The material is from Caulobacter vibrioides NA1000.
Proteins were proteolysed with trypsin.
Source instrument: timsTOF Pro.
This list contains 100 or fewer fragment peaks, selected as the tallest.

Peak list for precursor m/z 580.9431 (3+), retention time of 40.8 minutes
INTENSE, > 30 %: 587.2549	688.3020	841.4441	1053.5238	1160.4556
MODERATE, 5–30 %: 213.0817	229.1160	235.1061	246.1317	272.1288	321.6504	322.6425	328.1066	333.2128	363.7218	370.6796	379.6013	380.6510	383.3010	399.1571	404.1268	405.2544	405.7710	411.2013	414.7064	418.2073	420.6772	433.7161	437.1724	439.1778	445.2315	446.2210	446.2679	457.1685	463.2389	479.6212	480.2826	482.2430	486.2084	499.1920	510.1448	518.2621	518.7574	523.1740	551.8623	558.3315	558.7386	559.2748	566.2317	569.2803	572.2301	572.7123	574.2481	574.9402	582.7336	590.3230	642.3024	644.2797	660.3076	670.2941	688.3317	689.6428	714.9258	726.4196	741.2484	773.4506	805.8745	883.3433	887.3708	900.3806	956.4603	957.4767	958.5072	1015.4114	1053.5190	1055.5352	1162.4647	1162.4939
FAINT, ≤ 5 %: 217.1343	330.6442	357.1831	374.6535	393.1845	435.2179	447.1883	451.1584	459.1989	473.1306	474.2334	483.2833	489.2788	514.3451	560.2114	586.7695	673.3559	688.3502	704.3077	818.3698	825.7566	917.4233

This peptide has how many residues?
14 amino acid residues.

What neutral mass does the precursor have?
1739.807 Da, calculated as (m/z − 1.00728) × 3.

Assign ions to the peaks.
235.1061 [int FS], 333.2128 [y3], 393.1845 [b6++], 480.2826 [y4], 518.2621 [y9-H2O++], 518.7574 [y9-NH3++], 569.2803 [y10-NH3++], 574.2481 [int PDDFV], 574.9402 [precursor-H2O+++], 587.2549 [b4], 642.3024 [y11++], 660.3076 [a5], 670.2941 [b5-H2O], 688.3020 [b5], 726.4196 [y6], 841.4441 [y7], 883.3433 [b7-NH3], 900.3806 [b7], 956.4603 [y8], 1015.4114 [b8], 1053.5238 [y9], 1162.4939 [b9]

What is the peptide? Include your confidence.
WRDETPDDFVFSVK
Probability: 99%
Other possibilities: none close

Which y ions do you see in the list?
y3, y4, y6, y7, y8, y9 and y11.